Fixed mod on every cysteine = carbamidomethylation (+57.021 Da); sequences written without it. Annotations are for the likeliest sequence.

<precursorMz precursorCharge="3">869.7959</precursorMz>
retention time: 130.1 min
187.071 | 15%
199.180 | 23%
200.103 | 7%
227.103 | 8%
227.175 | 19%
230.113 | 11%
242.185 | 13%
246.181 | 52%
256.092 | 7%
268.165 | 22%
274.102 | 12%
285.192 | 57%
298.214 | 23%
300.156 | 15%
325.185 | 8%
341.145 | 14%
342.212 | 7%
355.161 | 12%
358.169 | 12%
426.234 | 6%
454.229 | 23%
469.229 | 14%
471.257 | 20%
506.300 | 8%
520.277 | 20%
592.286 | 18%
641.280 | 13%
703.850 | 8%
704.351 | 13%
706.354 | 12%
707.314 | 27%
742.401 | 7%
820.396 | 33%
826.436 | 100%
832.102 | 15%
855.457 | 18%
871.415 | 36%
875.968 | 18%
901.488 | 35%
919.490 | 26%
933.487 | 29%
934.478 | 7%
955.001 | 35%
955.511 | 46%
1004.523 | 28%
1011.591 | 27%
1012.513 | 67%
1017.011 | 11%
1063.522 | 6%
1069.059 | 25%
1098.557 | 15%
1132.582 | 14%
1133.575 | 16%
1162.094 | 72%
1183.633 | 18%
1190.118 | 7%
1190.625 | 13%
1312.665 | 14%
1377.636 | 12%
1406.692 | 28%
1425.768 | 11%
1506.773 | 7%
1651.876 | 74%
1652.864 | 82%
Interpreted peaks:
mz,ion
187.071,int GE
227.103,int PE
246.181,y2
256.092,int DAS-H2O
268.165,b2-NH3
274.102,int DAS
285.192,b2
300.156,int GEI
325.185,b3-NH3
342.212,b3
454.229,b4-NH3
469.229,int PELE
471.257,b4
506.300,y9++
641.280,int PELEGD
703.850,b13-H2O++
704.351,b13-NH3++
742.401,y7
826.436,y15++
875.968,y16++
919.490,y17++
933.487,b17++
955.001,y18++
1011.591,y9
1012.513,y19++
1069.059,y20++
1133.575,y21++
1162.094,y22++
1183.633,y11
1312.665,y12
1406.692,b13-H2O
1425.768,y13
1651.876,y15
Best match: [+43.0058]-LKGEIDASVPELEGDLRGPQVDVK, probability 0.98
Modifications: carbamylation on the N-terminus | Chemical formula: C112H187N31O40 | Calculated mass: 2606.3552 Da | Explained intensity: 59% | Protein: Neuroblast differentiation-associated protein AHNAK (AHNAK, Q09666) | Protein positions: 1795-1818 | Measured neutral mass: 2606.366 Da
Likely co-fragmented peptide: GFGTDEQAIIDCLGSR (2+), giving y5 592.286, y6 707.314, y7 820.396, y9 1004.523, y10 1132.582

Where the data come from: The sample material stems from Homo sapiens. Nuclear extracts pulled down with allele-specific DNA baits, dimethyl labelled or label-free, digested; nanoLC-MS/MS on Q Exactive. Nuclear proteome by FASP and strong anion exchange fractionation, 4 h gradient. Recorded for this sample: strain: LoVo. Digestion enzyme: trypsin. Fragmented using HCD.